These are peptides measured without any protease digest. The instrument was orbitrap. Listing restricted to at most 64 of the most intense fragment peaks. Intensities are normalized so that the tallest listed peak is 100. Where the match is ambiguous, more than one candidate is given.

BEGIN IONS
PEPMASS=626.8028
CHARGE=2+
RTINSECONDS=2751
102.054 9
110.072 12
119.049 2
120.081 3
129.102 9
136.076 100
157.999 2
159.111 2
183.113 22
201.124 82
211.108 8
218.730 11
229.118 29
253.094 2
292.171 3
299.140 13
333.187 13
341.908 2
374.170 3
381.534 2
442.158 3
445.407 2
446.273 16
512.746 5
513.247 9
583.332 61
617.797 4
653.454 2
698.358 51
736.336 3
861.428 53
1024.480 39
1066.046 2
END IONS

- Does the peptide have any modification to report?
  No, none.

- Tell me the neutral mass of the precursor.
  1251.591 Da, calculated as (m/z − 1.00728) × 2.

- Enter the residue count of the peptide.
  Peptide length = 10 residues.

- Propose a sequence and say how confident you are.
  EVYYDHLRSA [confident]

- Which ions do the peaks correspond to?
  a1 102.05 | Imm-H 110.07 | Imm-Y 136.08 | a2 201.12 | b2-H2O 211.11 | b2 229.12 | DH internal 253.09 | y5 2+ 292.17 | y3 333.19 | b3-H2O 374.17 | YYD internal 442.16 | y4 446.27 | y8 2+ 512.75 | y5 583.33 | p-H2O 2+ 617.80 | y6 698.36 | y7 861.43 | y8 1024.48

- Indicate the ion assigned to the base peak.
  The ion Imm-Y gives the peak at m/z 136.076; it corresponds to the immonium ion of tyrosine.

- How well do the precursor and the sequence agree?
  The calculated m/z comes out at 626.8015, for an error of +2.1 ppm.

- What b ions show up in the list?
  b2.

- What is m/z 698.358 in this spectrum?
  The ion observed at m/z 698.358 is y6. It represents the last 6 residues (DHLRSA), charge 1+.